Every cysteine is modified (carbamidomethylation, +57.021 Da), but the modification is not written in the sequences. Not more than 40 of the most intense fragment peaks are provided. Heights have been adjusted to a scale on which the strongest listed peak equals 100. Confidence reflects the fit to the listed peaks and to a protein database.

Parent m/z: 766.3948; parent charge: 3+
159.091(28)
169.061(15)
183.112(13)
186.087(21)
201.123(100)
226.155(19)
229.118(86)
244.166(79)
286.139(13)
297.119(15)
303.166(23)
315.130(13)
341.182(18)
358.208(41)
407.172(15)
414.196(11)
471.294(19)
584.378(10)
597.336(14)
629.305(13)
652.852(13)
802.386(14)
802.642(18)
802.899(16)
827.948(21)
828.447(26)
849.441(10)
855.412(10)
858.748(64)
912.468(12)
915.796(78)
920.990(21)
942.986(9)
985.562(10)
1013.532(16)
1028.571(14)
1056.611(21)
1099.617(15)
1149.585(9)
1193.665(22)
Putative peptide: not identified

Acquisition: The sample is from Dreissena polymorpha. Enzyme: trypsin. The spectra were recorded on Q Exactive HF.